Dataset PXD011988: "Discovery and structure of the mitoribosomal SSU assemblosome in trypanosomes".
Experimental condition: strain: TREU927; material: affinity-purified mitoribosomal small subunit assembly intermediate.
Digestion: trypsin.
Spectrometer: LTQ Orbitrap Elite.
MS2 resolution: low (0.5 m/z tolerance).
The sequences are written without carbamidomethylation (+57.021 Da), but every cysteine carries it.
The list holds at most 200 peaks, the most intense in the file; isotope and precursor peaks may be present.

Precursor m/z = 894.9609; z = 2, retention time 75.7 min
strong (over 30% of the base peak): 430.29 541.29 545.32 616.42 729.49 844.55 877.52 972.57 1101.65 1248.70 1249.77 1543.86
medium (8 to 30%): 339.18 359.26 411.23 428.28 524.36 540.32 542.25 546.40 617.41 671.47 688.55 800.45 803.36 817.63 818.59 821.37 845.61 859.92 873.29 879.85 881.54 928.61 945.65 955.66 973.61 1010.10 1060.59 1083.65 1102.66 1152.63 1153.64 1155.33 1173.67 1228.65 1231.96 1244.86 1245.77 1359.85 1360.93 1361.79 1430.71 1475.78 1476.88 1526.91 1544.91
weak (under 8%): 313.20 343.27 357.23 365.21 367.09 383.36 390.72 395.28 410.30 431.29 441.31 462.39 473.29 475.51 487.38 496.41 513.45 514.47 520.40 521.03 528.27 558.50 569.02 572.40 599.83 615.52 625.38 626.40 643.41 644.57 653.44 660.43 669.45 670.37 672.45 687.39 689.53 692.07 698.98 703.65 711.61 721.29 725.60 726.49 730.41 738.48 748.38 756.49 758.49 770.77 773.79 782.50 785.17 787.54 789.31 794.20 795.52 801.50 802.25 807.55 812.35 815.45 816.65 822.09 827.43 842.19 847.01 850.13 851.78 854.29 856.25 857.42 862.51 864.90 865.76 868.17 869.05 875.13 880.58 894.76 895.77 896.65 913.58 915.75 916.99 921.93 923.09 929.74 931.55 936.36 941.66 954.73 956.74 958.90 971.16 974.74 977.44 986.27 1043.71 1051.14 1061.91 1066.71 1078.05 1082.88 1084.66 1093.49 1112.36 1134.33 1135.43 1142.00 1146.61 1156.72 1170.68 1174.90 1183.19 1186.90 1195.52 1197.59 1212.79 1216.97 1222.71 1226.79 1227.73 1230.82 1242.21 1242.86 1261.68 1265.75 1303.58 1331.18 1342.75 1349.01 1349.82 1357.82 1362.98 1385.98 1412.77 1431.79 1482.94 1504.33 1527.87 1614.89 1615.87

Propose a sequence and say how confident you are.
ALENLFEQDLADAIAR
Probability: 0.99

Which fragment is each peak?
1248.70 -> y11; 1101.65 -> y10; 844.55 -> y8; 972.57 -> y9; 616.42 -> y6; 729.49 -> y7; 1249.77 -> y11 iso1; 541.29 -> b5; 430.29 -> y4; 545.32 -> y5; 1543.86 -> b14; 1102.66 -> y10 iso1; 973.61 -> y9 iso1; 1544.91 -> b14 iso1; 1173.67 -> b10; 845.61 -> y8 iso1; 688.55 -> b6; 945.65 -> b8; 1060.59 -> b9; 671.47 -> b6-NH3; 800.45 -> b7-NH3; 411.23 -> b4-NH3; 1430.71 -> b13; 1083.65 -> y10-H2O; 955.66 -> y9-NH3; 524.36 -> b5-NH3; 359.26 -> y3; 1475.78 -> y13; 546.40 -> y5 iso1; 1359.85 -> b12; 1361.79 -> y12; 428.28 -> b4; 617.41 -> y6 iso1; 1526.91 -> b14-NH3; 1360.93 -> b12 iso1; 928.61 -> b8-NH3; 542.25 -> b5 iso1; 817.63 -> b7; 730.41 -> y7 iso1; 1431.79 -> b13 iso1; 431.29 -> y4 iso1; 689.53 -> b6 iso1; 801.50 -> b7-NH3 iso1; 410.30 -> b4-H2O; 660.43 -> a6; 672.45 -> b6-NH3 iso1; 1342.75 -> b12-NH3; 1527.87 -> b14-NH3 iso1; 956.74 -> y9-NH3 iso1; 1226.79 -> b11-H2O; 1412.77 -> b13-H2O; 1362.98 -> y12 iso1; 1614.89 -> b15

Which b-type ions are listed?
b4, b5, b6, b7, b8, b9, b10, b12, b13, b14 and b15.